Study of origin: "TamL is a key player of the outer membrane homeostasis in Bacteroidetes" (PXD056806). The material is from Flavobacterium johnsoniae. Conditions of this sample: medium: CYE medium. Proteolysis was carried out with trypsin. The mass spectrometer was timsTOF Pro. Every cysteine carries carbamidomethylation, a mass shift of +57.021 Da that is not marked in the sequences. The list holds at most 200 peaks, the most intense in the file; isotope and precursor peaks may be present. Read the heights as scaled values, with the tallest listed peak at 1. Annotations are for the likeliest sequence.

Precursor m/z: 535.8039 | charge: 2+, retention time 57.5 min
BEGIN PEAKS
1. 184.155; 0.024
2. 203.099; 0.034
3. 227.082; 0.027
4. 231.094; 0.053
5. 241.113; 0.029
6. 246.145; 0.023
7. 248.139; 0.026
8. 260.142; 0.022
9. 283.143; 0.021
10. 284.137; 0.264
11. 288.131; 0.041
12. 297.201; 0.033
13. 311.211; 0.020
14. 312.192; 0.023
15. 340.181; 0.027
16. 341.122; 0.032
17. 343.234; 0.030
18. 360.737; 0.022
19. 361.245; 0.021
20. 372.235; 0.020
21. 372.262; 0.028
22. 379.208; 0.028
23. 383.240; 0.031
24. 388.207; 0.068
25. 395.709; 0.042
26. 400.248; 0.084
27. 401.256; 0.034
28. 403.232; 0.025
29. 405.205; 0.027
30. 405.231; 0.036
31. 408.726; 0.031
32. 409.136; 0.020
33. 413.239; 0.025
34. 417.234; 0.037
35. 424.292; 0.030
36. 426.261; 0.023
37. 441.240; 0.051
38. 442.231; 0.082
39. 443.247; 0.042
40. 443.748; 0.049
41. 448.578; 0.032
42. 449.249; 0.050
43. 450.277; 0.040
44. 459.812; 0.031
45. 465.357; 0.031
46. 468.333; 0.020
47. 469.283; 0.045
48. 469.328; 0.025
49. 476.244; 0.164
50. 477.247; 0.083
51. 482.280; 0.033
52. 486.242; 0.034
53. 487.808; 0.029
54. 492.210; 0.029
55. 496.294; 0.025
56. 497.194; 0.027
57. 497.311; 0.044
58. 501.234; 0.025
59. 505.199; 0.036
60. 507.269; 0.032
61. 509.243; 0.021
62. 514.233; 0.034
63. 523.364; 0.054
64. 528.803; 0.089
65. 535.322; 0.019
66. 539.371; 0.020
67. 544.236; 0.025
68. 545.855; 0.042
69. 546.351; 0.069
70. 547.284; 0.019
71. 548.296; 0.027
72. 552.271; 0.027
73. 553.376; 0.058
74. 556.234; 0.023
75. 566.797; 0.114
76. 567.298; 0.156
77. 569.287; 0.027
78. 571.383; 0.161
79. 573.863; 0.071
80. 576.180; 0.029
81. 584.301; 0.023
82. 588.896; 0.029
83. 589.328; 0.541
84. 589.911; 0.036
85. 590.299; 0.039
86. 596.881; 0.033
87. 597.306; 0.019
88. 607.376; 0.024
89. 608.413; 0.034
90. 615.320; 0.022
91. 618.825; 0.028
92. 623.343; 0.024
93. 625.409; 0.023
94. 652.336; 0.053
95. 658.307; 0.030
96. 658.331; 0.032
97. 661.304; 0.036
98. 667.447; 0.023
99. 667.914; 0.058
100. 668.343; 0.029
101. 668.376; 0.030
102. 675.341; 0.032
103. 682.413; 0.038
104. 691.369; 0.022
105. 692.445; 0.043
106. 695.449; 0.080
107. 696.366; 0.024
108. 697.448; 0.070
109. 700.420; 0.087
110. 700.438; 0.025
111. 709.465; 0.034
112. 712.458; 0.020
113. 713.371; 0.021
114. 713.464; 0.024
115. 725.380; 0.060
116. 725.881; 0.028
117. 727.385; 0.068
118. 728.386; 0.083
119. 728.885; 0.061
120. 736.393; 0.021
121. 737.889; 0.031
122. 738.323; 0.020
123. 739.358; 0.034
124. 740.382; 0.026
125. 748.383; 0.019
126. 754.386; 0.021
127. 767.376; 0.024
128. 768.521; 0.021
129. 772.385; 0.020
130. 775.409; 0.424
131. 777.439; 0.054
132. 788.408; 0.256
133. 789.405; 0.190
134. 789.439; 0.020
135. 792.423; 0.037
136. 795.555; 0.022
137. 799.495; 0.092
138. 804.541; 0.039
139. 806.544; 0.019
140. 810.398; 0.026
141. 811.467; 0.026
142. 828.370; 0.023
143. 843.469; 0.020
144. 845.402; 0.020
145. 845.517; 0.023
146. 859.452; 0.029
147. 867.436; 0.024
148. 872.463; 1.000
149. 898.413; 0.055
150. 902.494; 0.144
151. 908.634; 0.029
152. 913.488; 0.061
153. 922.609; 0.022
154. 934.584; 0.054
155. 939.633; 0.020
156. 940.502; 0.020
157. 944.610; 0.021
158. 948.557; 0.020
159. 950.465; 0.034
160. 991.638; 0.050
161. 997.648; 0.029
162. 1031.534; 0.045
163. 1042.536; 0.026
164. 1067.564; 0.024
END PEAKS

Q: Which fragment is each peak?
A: 405.21 = y3 | 476.24 = y4 | 589.33 = y5 | 775.41 = y6 | 388.21 = y6++ | 872.46 = y7 | 482.28 = b4 | 379.21 = y6-H2O++ | 777.44 = b7-H2O | 477.25 = y4 isotope

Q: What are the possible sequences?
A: VVPWIAETR, 99%
Likely co-fragmented peptide: KVTAPVVKPAVIEPITEIKEENAAK (5+), giving 403.23 = y4 | 789.41 = y7 | 902.49 = y8 | 1031.53 = y9